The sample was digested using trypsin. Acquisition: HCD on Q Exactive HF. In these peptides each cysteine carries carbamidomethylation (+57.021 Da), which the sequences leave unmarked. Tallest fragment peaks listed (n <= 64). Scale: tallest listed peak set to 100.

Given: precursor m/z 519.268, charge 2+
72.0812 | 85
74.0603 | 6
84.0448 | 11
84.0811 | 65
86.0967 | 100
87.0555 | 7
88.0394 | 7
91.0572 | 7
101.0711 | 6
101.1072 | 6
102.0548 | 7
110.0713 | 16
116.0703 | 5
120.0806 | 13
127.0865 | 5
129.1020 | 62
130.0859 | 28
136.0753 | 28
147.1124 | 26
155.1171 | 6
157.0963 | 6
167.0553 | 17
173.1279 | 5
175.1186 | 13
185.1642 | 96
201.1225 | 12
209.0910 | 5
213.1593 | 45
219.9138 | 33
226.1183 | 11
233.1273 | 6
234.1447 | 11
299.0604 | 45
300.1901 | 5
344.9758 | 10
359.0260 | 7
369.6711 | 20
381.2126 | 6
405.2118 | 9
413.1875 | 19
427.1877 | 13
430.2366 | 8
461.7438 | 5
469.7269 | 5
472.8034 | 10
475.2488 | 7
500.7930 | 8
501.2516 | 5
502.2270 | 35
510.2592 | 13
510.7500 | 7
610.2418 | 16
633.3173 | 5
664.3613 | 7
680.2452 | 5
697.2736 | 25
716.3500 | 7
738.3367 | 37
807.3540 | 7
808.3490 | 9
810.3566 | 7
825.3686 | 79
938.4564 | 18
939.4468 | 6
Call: VLSPVDSGNK + a sodium ion in place of a proton (+21.982 Da) (site open) (confidence 0.90)
Fragment annotation: 147.1124 y1+ | 405.2118 y4+ | 738.3367 y7+ | 369.6711 y7++ | 825.3686 y8+ | 413.1875 y8++ | 938.4564 y9+ | 469.7269 y9++ | 213.1593 b2+ | 300.1901 b3+ | 633.3173 b6+ | 129.1020 y1-H2O+ | 130.0859 y1-NH3+ | 807.3540 y8-H2O+ | 808.3490 y8-NH3+ | 185.1642 a2+ | 510.2592 precursor-H2O++ | 510.7500 precursor-NH3++ | 173.1279 internal-LS-CO | 201.1225 internal-LS | 72.0812 immonium V | 84.0811 immonium K-NH3 | 86.0967 immonium L/I | 87.0555 immonium N | 101.1072 immonium K